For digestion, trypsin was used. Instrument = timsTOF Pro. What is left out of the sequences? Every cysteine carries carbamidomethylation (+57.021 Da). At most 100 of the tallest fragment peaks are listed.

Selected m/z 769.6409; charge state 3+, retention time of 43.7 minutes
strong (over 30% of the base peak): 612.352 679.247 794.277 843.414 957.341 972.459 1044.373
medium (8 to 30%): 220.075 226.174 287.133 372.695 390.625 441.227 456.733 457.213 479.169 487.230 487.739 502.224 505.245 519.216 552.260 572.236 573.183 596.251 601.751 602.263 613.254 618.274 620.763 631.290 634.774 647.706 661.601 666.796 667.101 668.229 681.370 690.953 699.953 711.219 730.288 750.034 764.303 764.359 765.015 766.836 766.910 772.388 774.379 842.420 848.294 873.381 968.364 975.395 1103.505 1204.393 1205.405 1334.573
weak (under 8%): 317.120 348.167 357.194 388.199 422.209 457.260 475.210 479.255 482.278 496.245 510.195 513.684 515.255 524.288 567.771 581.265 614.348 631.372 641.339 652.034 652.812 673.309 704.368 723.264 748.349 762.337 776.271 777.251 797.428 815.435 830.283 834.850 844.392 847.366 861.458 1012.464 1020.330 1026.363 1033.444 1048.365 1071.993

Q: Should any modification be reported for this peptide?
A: No, there is none to report.

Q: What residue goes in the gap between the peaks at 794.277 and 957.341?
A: The gap equals 163.064 and corresponds to tyrosine (Y), which has a residue mass of 163.063.

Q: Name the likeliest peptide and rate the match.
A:
1) KPMVGVCAEMCSYDCDCPK [0.99]

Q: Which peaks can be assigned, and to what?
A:
b3 357.194
b8(2+) 422.209
y7(2+) 479.169
y8-18(2+) 513.684
y4 519.216
b10(2+) 552.260
b6 612.352
y10(2+) 668.229
y5 679.247
b7 772.388
y6-18 776.271
y6-17 777.251
y6 794.277
b8 843.414
y13(2+) 848.294
y7 957.341
b9 972.459
y8-18 1026.363
y8 1044.373
b10 1103.505
y9 1204.393
y9 M+1 1205.405

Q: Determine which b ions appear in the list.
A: b3, b6, b7, b8, b9 and b10.

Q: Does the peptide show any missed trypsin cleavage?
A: None.

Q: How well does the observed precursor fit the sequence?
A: m/z (calc) = 769.6396; error = +1.8 ppm.

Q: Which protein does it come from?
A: Perlwapin-like (LOC113077913, A0A6P6NCN4, Carassius auratus), residues 138 to 156.